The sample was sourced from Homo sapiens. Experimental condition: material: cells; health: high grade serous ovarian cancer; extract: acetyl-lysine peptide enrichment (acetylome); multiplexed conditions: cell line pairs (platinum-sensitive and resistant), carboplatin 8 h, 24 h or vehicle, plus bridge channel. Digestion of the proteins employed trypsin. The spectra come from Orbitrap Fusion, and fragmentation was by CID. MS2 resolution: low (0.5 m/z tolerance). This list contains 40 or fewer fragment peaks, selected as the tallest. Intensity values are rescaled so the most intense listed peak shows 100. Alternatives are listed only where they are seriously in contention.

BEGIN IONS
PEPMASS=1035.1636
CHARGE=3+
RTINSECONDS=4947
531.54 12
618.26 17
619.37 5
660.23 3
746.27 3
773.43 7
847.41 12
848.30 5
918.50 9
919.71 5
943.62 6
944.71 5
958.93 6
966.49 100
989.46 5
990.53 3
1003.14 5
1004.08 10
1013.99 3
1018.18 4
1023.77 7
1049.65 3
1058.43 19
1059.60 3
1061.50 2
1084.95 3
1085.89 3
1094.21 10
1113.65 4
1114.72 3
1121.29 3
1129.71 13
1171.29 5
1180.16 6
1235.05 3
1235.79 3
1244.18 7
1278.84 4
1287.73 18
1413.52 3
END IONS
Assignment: [TMT6plex]-MEK[Acetyl]LGLGLDDESNNQQAAATQSPGDSR, 0.90
Modified residues: a TMT 6/10/11-plex tag on the N-terminus and acetylation on K3 | Formula: C123[13C]4H208N37[15N]O50S | Error: -1.2 ppm | Bonds covered: 9 of 26 | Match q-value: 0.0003 | Observed mass: 3102.469 Da
Fragment annotation: 618.26 = y6; 619.37 = y6 isotope; 660.23 = b3; 746.27 = y7; 773.43 = b4; 847.41 = y8; 848.30 = y8 isotope; 918.50 = y9; 943.62 = b6; 944.71 = b6 isotope; 989.46 = y10; 990.53 = y10 isotope; 1058.43 = b17++; 1113.65 = b8; 1114.72 = b8 isotope